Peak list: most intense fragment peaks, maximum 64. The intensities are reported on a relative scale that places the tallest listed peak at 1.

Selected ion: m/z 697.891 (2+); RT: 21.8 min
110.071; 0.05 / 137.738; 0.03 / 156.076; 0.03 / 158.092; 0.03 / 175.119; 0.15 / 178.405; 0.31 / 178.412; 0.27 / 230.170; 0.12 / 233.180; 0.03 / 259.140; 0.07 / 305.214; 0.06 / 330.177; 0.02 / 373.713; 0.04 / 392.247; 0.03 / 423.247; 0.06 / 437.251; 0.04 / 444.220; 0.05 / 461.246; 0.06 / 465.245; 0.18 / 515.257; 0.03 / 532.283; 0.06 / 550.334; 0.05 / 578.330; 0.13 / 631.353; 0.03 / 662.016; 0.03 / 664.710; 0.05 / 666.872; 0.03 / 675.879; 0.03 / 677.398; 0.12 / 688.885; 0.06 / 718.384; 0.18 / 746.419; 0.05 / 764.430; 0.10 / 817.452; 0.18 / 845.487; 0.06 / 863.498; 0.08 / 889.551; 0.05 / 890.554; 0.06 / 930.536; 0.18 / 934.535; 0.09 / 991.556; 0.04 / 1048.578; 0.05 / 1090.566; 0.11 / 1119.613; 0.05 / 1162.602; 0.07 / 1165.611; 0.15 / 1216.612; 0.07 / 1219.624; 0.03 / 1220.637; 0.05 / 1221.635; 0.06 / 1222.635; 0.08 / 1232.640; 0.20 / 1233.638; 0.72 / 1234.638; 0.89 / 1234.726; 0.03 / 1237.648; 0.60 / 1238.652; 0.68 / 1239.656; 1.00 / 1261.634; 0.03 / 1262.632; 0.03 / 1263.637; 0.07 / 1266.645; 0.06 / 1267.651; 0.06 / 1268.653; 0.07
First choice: [TMTpro]-C[Carbamidomethyl]IVSVAGGATR
Confidence: confident, 99%
Calculated monoisotopic mass: 1393.7672 Da
Explained intensity: 26%
Bond coverage: 10 of 10
Protein: RUS family member 1 (RUSF1, Q96GQ5)
Position in protein: 201-211
Species: Homo sapiens
Precursor neutral mass: 1393.767 Da
Order not shown by the fragments: none
Fragment matches: 175.119 y1, 461.246 y5, 532.283 y6, 631.353 y7, 718.384 y8, 817.452 y9, 930.536 y10, 465.245 b1, 578.330 b2, 677.398 b3, 764.430 b4, 863.498 b5, 934.535 b6, 991.556 b7, 1048.578 b8, 1119.613 b9, 158.092 y1-NH3, 259.140 y2-NH3, 330.177 y3-NH3, 444.220 y5-NH3, 515.257 y6-NH3, 746.419 b4-H2O, 845.487 b5-H2O, 437.251 a1, 550.334 a2, 688.885 p-H2O++, 305.214 cleaved tag

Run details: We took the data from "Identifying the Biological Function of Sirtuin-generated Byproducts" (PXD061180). Species sampled: Homo sapiens. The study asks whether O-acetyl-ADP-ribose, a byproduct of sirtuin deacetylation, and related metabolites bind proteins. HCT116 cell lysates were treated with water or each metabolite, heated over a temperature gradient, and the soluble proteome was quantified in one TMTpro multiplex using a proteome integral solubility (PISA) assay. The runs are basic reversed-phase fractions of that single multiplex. The sample: strain: HCT116; material: cell lysate; extract: soluble fraction after 48-58 °C heat gradient; multiplexed treatments: water control, O-acetyl-ADP-ribose, ADP-ribose, nicotinamide, NAD, AMP (1 mM each). Protein digestion was performed with trypsin. Acquired on Orbitrap Fusion Lumos with HCD.